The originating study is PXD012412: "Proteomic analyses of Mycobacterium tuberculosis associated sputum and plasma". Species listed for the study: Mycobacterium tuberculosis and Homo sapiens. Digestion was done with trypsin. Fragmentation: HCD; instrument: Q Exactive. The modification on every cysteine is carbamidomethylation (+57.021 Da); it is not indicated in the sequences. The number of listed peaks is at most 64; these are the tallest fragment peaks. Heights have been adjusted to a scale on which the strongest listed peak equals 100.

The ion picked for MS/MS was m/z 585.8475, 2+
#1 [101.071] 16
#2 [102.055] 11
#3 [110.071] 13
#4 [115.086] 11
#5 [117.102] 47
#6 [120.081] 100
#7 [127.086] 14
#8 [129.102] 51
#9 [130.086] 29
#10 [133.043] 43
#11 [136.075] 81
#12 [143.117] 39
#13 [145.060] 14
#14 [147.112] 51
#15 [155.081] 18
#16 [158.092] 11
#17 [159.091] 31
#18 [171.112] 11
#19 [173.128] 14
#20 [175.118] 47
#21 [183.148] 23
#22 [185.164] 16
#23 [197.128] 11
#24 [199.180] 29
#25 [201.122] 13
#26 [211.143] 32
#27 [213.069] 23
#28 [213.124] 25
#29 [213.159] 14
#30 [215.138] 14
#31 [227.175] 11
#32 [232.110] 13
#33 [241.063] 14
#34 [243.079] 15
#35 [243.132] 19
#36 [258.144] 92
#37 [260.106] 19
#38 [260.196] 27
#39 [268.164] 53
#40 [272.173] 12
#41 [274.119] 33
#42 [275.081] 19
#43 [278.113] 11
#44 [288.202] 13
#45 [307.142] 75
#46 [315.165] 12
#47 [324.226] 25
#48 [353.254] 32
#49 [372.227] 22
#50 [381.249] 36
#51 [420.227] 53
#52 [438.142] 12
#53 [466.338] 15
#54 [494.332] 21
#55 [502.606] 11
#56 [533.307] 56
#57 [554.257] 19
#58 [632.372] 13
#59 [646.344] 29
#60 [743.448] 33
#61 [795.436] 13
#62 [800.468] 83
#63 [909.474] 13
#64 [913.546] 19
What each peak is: 129.102 y1-H2O; 130.086 y1-NH3; 133.043 immonium C(cam); 145.060 b2; 147.112 y1; 258.144 b3; 268.164 internal-IGP; 307.142 y2; 324.226 internal-PLI; 372.227 y6 2+; 381.249 internal-LIGP; 420.227 y3; 533.307 y4; 743.448 y6; 800.468 y7; 913.546 y8
Peptide candidates:
1. SGLIGPLIICK, probability 99%
Chemical formula: C53H95N13O14S
Monoisotopic mass: 1169.6842 Da
Precursor mass error: -3.2 ppm
Share of listed intensity explained: 41%
Cleavages seen: 8 of 10
Neutral mass: 1169.680 Da
Residues the ladder does not order: S1-G2, P6-L7